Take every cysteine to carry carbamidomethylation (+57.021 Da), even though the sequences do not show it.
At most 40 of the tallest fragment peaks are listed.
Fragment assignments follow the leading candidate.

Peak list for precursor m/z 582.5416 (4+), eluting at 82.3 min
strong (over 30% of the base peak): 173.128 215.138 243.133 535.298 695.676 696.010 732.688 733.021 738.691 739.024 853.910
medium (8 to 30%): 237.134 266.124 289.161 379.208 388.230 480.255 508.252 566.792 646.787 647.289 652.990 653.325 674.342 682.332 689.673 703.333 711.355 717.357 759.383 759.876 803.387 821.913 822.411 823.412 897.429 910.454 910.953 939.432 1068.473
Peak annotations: y2+ +NR at 289.16, y3+ +V at 388.23, y4+ +F at 535.30, y5+ +M(ox) at 682.33, y7+ +EQ at 939.43, y8+ +E at 1068.47, y10++ +SH at 646.79, y11++ +L at 703.33, y12++ +I at 759.88, y13++ +S at 803.39, y14++ +T at 853.91, y15++ +L at 910.45, y16+++ +H at 652.99, y18+++ +GA at 695.68, y19+++ +Q(deam) at 738.69, b2+ +LQ(deam) at 243.13, b5+ +GAH at 508.25, b14++ at 759.38, b15++ +Q at 823.41, y14-CH4SO++ at 821.91, a2+ at 215.14, a5+ at 480.26, GAH internal at 266.12, GAHL internal at 379.21, y10++ M+1 at 647.29, y16+++ M+1 at 653.33, y18+++ M+1 at 696.01, y19+++ M+1 at 739.02, y14-CH4SO++ M+1 at 822.41, y15++ M+1 at 910.95
Peptide call: LQ(deam)GAHLTSILSHEEQM(ox)FVNR (very high)
Modified residues: deamidation on Q2 and oxidation on M16; Elemental formula: C100H159N29O33S; Calculated monoisotopic mass: 2326.1376 Da; Precursor error: -0.1 ppm; Cleavages seen: 16 of 19; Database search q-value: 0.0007; Protein: Versican core protein (VCAN, P13611); Position in protein: 3199-3218; Taxon: Homo sapiens; Neutral mass: 2326.137 Da

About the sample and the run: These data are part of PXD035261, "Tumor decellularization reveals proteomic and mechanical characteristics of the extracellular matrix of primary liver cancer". The sample material stems from Homo sapiens. Proteins were digested with trypsin. Recorded with HCD fragmentation (instrument: Orbitrap Fusion Lumos).